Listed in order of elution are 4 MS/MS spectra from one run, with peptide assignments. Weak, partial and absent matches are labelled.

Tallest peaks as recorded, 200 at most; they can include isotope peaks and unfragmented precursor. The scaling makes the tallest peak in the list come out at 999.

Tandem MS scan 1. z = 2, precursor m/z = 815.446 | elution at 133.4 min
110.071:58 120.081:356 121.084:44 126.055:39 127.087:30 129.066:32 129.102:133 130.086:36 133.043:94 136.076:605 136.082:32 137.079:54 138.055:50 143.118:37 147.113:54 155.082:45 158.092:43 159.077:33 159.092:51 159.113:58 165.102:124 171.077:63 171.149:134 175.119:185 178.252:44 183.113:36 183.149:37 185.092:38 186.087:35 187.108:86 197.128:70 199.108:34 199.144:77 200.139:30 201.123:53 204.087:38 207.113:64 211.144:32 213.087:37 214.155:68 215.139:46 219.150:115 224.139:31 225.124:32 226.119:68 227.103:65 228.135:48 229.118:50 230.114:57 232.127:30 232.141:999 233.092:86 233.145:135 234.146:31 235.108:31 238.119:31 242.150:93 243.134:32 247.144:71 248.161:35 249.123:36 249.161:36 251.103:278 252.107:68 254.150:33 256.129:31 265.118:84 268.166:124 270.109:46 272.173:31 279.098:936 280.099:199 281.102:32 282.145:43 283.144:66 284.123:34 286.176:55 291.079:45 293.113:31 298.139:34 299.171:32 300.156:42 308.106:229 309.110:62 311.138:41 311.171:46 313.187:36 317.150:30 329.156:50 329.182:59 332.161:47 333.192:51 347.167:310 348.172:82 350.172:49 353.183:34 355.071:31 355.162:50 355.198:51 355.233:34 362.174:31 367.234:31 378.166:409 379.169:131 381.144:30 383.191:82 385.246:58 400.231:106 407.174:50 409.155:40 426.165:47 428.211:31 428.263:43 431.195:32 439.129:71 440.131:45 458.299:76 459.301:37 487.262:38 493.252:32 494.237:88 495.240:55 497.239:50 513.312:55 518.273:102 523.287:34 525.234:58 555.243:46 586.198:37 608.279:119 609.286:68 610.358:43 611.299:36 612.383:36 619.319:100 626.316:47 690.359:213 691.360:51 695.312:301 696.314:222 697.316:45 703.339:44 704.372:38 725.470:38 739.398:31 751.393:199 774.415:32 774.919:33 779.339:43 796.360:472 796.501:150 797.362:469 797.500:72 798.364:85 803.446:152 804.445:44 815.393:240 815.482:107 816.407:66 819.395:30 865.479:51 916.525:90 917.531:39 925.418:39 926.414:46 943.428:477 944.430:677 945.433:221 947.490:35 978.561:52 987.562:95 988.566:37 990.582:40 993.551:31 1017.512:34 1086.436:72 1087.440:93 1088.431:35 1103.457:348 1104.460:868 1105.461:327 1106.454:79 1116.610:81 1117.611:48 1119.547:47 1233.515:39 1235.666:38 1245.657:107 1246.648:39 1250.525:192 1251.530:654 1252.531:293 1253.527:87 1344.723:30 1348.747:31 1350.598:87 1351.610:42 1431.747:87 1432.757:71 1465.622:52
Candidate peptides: {"VVSVEEALLATGQWK": "90%"}
Monoisotopic mass: 1628.8774 Da
Taxon: Homo sapiens
Order not shown by the fragments: G12-Q13
Fragment annotation: 147.113 y1, 333.192 y2, 518.273 y4, 619.319 y5, 690.359 y6, 803.446 y7, 916.525 y8, 987.562 y9, 1116.610 y10, 1245.657 y11, 1344.723 y12, 1431.747 y13, 199.144 b2, 286.176 b3, 385.246 b4, 129.102 y1-H2O, 130.086 y1-NH3, 268.166 b3-H2O, 367.234 b4-H2O, 171.149 a2, 159.092 immonium W, 691.360 y6 isotope, 804.445 y7 isotope, 917.531 y8 isotope, 988.566 y9 isotope, 1117.611 y10 isotope, 1432.757 y13 isotope

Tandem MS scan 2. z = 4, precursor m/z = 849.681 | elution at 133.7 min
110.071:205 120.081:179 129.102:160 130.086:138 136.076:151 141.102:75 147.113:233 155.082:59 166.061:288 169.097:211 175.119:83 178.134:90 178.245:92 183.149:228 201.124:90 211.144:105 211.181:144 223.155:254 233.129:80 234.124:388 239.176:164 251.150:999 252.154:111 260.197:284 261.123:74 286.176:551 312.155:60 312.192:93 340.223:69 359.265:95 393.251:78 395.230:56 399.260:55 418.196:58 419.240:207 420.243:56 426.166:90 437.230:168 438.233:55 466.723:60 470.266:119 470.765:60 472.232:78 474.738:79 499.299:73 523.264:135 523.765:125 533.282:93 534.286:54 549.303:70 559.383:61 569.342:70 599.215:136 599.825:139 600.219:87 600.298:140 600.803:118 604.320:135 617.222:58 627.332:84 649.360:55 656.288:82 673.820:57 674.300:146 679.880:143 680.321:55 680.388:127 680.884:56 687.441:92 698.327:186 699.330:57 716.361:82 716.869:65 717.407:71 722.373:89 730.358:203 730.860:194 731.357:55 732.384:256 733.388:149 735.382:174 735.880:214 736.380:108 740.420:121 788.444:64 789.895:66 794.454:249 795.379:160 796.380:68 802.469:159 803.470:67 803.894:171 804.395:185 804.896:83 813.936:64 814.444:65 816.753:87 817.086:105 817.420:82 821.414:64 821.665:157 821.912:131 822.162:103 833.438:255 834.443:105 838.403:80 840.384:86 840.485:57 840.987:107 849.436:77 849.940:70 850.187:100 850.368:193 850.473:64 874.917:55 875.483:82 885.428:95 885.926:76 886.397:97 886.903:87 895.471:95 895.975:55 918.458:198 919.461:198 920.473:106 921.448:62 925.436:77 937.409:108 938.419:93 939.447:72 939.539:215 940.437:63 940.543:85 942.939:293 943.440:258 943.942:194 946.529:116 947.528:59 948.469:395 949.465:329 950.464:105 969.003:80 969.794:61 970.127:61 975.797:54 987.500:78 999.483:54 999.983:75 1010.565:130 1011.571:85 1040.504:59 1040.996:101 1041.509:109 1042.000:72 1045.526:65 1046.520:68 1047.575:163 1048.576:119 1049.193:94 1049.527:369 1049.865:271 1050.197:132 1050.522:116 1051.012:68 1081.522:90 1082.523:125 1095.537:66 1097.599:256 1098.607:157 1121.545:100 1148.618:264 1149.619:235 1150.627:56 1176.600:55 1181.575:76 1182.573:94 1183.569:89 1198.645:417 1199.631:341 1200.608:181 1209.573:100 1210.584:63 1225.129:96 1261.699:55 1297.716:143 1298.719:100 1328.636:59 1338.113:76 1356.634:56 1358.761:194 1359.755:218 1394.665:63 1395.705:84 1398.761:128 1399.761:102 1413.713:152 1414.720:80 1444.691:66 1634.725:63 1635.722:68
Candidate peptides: no confident match

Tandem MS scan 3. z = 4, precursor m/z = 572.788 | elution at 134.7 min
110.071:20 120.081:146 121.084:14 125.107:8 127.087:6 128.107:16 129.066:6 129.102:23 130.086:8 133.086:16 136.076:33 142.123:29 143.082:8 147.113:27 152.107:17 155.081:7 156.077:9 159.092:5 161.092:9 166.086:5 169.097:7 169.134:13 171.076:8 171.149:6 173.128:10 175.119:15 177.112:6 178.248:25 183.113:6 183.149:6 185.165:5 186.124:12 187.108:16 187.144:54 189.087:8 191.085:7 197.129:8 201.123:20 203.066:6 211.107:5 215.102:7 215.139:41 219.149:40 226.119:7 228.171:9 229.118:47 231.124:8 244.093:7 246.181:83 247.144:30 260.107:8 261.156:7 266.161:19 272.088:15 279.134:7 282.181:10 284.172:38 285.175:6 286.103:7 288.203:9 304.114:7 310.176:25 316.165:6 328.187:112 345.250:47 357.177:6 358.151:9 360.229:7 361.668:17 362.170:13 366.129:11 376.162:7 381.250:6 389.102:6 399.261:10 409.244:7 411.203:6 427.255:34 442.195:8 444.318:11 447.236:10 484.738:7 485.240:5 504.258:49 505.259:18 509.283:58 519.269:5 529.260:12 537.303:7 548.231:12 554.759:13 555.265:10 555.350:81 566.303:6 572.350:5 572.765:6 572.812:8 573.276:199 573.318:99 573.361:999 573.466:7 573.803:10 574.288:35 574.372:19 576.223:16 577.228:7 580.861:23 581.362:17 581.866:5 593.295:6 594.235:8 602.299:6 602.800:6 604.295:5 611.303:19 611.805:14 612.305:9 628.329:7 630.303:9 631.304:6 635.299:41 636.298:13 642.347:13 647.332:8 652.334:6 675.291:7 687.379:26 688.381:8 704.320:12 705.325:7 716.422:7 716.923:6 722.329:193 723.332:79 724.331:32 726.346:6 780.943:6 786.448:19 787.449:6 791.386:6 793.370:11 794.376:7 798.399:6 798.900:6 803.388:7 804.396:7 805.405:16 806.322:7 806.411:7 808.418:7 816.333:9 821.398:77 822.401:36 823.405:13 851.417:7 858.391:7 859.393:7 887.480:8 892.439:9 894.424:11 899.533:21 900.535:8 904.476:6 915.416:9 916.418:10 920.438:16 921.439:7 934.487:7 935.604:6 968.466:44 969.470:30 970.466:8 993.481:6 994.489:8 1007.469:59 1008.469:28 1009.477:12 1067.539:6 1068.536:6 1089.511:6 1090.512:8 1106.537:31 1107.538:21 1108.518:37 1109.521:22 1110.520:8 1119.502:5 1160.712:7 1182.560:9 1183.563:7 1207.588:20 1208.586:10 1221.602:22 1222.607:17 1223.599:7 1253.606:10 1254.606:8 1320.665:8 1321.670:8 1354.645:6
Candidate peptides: {"LTSDYLK[Carbamidomethyl]EVDVFVSMGYHK": "35%", "LTSDYLKE[Carbamidomethyl]VDVFVSMGYHK": "25%", "LTSD[Carbamidomethyl]YLKEVDVFVSMGYHK": "10%", "none of these": "30%"}
The fragments leave the site open.
Fragment annotation (first sequence): 147.113 y1, 284.172 y2, 447.236 y3, 504.258 y4, 635.299 y5, 722.329 y6, 361.668 y6++, 821.398 y7, 411.203 y7++, 968.466 y8, 484.738 y8++, 1067.539 y9, 1182.560 y10, 798.399 y13++, 215.139 b2, 1221.602 b10, 611.303 b10++, 1320.665 b11, 129.102 y1-H2O, 130.086 y1-NH3, 266.161 y2-H2O, 704.320 y6-H2O, 803.388 y7-H2O, 197.129 b2-H2O, 602.299 b10-H2O++, 187.144 a2, 286.103 internal TSD-H2O, 304.114 internal TSD, 358.151 internal GYH, 362.170 internal DVF, 366.129 internal SDY, 529.260 internal K[Carbamidomethyl]EVD, 110.071 immonium H, 120.081 immonium F, 136.076 immonium Y, 121.084 immonium F isotope, 285.175 y2 isotope, 485.240 y8++ isotope, 505.259 y4 isotope, 602.800 b10-H2O++ isotope, 611.805 b10++ isotope, 612.305 b10++ 2nd isotope, 636.298 y5 isotope, 705.325 y6-H2O isotope, 723.332 y6 isotope, 724.331 y6 2nd isotope, 798.900 y13++ isotope, 822.401 y7 isotope, 823.405 y7 2nd isotope, 969.470 y8 isotope, 970.466 y8 2nd isotope, 1068.536 y9 isotope, 1183.563 y10 isotope, 1222.607 b10 isotope, 1321.670 b11 isotope

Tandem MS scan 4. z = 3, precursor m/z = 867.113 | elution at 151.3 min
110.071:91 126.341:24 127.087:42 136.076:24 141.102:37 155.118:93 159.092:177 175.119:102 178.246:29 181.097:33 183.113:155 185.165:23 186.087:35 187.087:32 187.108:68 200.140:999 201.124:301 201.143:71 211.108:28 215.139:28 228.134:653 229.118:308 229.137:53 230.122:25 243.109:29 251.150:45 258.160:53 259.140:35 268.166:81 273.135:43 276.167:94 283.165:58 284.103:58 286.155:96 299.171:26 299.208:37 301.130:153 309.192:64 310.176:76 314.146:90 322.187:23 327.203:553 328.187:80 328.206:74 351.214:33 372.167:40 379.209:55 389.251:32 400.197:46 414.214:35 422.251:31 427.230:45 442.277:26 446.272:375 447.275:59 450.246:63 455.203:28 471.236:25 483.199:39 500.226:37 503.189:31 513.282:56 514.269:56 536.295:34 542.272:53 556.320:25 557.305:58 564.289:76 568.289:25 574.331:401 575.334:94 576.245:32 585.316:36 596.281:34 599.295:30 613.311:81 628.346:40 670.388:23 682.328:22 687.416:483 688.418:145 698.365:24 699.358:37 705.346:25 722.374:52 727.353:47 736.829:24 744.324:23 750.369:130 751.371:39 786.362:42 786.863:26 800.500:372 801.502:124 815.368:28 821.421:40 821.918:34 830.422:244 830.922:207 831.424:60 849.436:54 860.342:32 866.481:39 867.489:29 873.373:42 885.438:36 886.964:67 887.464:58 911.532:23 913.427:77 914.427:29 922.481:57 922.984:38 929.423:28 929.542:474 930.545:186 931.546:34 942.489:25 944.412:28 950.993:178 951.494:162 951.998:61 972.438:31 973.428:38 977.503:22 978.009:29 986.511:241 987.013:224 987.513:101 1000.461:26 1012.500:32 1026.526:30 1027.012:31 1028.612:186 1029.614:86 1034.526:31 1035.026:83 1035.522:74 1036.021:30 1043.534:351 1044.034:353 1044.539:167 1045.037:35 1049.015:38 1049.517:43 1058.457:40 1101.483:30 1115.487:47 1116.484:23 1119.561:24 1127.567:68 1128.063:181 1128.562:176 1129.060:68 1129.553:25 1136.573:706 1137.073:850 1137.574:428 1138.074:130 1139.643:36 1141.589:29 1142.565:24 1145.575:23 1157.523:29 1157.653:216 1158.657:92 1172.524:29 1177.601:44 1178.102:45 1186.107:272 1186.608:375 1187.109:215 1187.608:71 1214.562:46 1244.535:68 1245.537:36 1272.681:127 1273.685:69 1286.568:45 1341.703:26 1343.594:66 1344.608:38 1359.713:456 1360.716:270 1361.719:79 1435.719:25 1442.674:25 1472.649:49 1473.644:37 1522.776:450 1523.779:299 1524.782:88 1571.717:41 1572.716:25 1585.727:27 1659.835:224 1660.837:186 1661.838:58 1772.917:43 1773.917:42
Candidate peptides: {"NLVWNAGALHYSDEVEIIQGLTR with an M+1 precursor": "60%", "N[Deamidated]LVWNAGALHYSDEVEIIQGLTR": "30%", "none of these": "10%"}
The 1 Da shift has two readings: isotope or deamidation.
Taxon: Homo sapiens
Fragment annotation (first sequence): 175.119 y1, 276.167 y2, 389.251 y3, 446.272 y4, 574.331 y5, 687.416 y6, 800.500 y7, 929.542 y8, 1028.612 y9, 1157.653 y10, 1272.681 y11, 1359.713 y12, 1522.776 y13, 1659.835 y14, 830.422 y14++, 1772.917 y15, 886.964 y15++, 922.481 y16++, 950.993 y17++, 986.511 y18++, 1043.534 y19++, 1136.573 y20++, 1186.107 y21++, 228.134 b2, 327.203 b3, 513.282 b4, 698.365 b6, 259.140 y2-NH3, 556.320 y5-H2O, 557.305 y5-NH3, 670.388 y6-NH3, 911.532 y8-H2O, 1139.643 y10-H2O, 1341.703 y12-H2O, 821.421 y14-H2O++, 977.503 y18-H2O++, 1034.526 y19-H2O++, 1035.026 y19-NH3++, 1127.567 y20-H2O++, 1128.063 y20-NH3++, 1177.601 y21-NH3++, 211.108 b2-NH3, 309.192 b3-H2O, 310.176 b3-NH3, 200.140 a2, 299.208 a3, 186.087 internal NA, 201.124 internal EV-CO, 215.139 internal LT, 229.118 internal EV, 243.109 internal NAG, 251.150 internal LH, 258.160 internal VW-CO, 273.135 internal WN-CO, 286.155 internal VW, 299.171 internal IQG, 301.130 internal WN, 314.146 internal NAGA, 322.187 internal ALH, 372.167 internal WNA, 379.209 internal GALH, 400.197 internal VWN, 414.214 internal LHY, 471.236 internal VWNA, 503.189 internal HYSD, 110.071 immonium H, 136.076 immonium Y, 159.092 immonium W, 201.143 a2 isotope, 229.137 b2 isotope, 230.122 internal EV isotope, 328.206 b3 isotope, 447.275 y4 isotope, 575.334 y5 isotope, 688.418 y6 isotope, 801.502 y7 isotope, 821.918 y14-H2O++ isotope, 830.922 y14++ isotope, 831.424 y14++ 2nd isotope, 887.464 y15++ isotope, 922.984 y16++ isotope, 930.545 y8 isotope, 931.546 y8 2nd isotope, 951.494 y17++ isotope, 951.998 y17++ 2nd isotope, 978.009 y18-H2O++ isotope, 987.013 y18++ isotope, 987.513 y18++ 2nd isotope, 1029.614 y9 isotope, 1035.522 y19-NH3++ isotope, 1036.021 y19-NH3++ 2nd isotope, 1044.034 y19++ isotope, 1044.539 y19++ 2nd isotope, 1045.037 y19++ 3rd isotope, 1128.562 y20-NH3++ isotope, 1129.060 y20-NH3++ 2nd isotope, 1129.553 y20-NH3++ 3rd isotope, 1137.073 y20++ isotope, 1137.574 y20++ 2nd isotope, 1138.074 y20++ 3rd isotope, 1158.657 y10 isotope, 1178.102 y21-NH3++ isotope, 1186.608 y21++ isotope, 1187.109 y21++ 2nd isotope, 1187.608 y21++ 3rd isotope, 1273.685 y11 isotope, 1360.716 y12 isotope, 1361.719 y12 2nd isotope, 1523.779 y13 isotope, 1524.782 y13 2nd isotope, 1660.837 y14 isotope, 1661.838 y14 2nd isotope, 1773.917 y15 isotope

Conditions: Sample organism: Homo sapiens. Recorded for this sample: material: intervertebral disc; extract: 4M guanidine hydrochloride extract, tryptic peptides; fraction: high pH reversed-phase fraction 2. Enzyme used for proteolysis: trypsin. Instrument and fragmentation method: Orbitrap Fusion Lumos, HCD.